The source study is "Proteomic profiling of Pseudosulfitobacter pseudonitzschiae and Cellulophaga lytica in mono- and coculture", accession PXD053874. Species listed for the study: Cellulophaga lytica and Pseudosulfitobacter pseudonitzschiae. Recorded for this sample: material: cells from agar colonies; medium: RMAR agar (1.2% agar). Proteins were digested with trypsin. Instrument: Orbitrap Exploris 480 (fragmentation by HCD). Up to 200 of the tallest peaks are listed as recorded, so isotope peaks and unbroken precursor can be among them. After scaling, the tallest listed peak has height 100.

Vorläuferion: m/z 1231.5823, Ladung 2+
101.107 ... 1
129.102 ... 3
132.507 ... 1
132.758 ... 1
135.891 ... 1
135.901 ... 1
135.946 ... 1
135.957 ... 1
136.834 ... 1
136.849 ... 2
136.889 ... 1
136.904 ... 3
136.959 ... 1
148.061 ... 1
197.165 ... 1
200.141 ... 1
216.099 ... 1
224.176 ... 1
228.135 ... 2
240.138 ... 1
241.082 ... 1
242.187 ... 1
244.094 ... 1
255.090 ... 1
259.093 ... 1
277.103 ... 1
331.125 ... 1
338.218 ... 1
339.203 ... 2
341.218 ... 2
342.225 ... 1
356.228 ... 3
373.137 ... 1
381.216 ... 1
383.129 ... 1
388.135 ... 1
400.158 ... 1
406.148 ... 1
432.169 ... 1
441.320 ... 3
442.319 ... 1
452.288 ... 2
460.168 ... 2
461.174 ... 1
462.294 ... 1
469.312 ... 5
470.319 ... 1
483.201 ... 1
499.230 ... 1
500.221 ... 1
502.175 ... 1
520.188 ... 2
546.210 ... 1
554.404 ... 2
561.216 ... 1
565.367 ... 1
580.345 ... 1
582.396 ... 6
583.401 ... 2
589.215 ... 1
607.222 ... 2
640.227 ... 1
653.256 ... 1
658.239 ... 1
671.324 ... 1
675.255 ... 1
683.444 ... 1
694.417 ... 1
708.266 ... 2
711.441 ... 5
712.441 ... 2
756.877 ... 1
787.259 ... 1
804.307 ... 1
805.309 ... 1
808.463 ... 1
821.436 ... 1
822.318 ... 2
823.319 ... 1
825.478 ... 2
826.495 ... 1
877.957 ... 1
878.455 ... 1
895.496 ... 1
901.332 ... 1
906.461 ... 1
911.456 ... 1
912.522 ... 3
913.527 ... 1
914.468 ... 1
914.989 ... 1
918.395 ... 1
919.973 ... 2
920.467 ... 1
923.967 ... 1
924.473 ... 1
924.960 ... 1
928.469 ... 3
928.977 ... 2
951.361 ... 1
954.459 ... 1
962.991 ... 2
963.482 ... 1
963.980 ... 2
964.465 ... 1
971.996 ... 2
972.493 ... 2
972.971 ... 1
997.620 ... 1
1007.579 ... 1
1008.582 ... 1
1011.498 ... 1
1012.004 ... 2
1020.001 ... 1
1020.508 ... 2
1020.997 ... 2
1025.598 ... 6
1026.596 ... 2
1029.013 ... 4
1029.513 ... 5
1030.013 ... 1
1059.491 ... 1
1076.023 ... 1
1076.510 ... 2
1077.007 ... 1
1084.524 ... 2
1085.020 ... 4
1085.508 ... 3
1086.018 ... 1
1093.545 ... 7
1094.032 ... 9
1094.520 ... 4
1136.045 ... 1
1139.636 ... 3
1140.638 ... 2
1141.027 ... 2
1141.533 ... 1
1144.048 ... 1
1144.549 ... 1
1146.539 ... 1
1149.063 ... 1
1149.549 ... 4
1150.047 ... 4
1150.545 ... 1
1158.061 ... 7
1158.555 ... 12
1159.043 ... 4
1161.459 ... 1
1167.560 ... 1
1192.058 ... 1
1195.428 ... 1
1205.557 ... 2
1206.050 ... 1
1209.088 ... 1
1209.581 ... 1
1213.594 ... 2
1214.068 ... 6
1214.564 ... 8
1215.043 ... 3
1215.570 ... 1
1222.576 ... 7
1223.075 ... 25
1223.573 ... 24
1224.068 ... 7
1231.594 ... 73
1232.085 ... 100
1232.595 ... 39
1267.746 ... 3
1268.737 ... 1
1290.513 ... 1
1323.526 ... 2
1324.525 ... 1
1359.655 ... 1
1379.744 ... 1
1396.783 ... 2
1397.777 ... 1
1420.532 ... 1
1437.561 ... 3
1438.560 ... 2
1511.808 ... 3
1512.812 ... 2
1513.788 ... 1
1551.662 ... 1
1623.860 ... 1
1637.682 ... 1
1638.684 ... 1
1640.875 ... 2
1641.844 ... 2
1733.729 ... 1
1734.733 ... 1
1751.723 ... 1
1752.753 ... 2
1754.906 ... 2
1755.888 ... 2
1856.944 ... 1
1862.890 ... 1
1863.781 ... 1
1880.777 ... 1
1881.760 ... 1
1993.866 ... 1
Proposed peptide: KLNILENSINKEDENTSNEEE
Match confidence: 99%
Modified residues: none; Calculated mass: 2461.1456 Da; Explained intensity: 44%; Bonds covered: 19 of 20; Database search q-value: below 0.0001; From protein: Chromosome segregation protein (Celly_2408, F0RHF9); Residues: 662-682; Protein's organism: Cellulophaga lytica; Measured neutral mass: 2461.150 Da; Order taken from the database: K1-L2
Fragment matches: 101.11 [a1]; 148.06 [y1]; 200.14 [int(LN-CO)]; 216.10 [int(NT)]; 224.18 [b2-H2O]; 228.14 [int(LN)]; 242.19 [b2]; 244.09 [int(EN)]; 259.09 [y2-H2O]; 277.10 [y2]; 331.13 [int(ENS)]; 338.22 [b3-H2O]; 339.20 [b3-NH3]; 341.22 [int(LNI)]; 342.23 [int(LNI) 13C]; 356.23 [b3]; 373.14 [int(NEE)]; 388.14 [y3-H2O]; 406.15 [y3]; 441.32 [a4]; 442.32 [a4 13C]; 452.29 [b4-NH3]; 460.17 [int(DENT)]; 461.17 [int(DENT) 13C]; 469.31 [b4]; 470.32 [b4 13C]; 502.18 [y4-H2O]; 520.19 [y4]; 554.40 [a5]; 565.37 [b5-NH3]; 582.40 [b5]; 583.40 [b5 13C]; 589.22 [y5-H2O]; 607.22 [y5]; 653.26 [y11-H2O++]; 683.44 [a6]; 694.42 [b6-NH3]; 708.27 [y6]; 711.44 [b6]; 712.44 [b6 13C]; 804.31 [y7-H2O]; 805.31 [y7-H2O 13C]; 808.46 [b7-NH3]; 822.32 [y7]; 823.32 [y7 13C]; 825.48 [b7]; 877.96 [b15++]; 878.46 [b15++ 13C]; 895.50 [b8-NH3]; 912.52 [b8]; 913.53 [b8 13C]; 919.97 [b16-NH3++]; 920.47 [b16-NH3++ 13C]; 928.47 [b16++]; 928.98 [b16++ 13C]; 951.36 [y8]; 962.99 [b17-H2O++]; 972.00 [b17++]; 972.49 [b17++ 13C]; 1007.58 [b9-H2O]; 1008.58 [b9-NH3]; 1020.00 [b18-H2O++]; 1020.51 [b18-NH3++]; 1025.60 [b9]; 1026.60 [b9 13C]; 1029.01 [b18++]; 1029.51 [b18++ 13C]; 1030.01 [b18++ 13C2]; 1084.52 [b19-H2O++]; 1085.02 [b19-NH3++]; 1093.55 [b19++]; 1139.64 [b10]; 1140.64 [b10 13C]; 1149.06 [b20-H2O++]; 1149.55 [b20-NH3++]; 1150.05 [b20-NH3++ 13C]; 1150.55 [b20-NH3++ 13C2]; 1158.06 [b20++]; 1158.56 [b20++ 13C]; 1195.43 [y10]; 1222.58 [parent-H2O++]; 1223.08 [parent-NH3++]; 1223.57 [parent-NH3++ 13C]; 1224.07 [parent-NH3++ 13C2]; 1267.75 [b11]; 1323.53 [y11]; 1324.53 [y11 13C]; 1379.74 [b12-NH3]; 1396.78 [b12]; 1397.78 [b12 13C]; 1420.53 [y12-NH3]; 1437.56 [y12]; 1438.56 [y12 13C]; 1511.81 [b13]; 1512.81 [b13 13C]; 1637.68 [y14]; 1638.68 [y14 13C]; 1640.88 [b14]; 1733.73 [y15-H2O]; 1734.73 [y15-H2O 13C]; 1751.72 [y15]; 1754.91 [b15]; 1880.78 [y16]; 1993.87 [y17]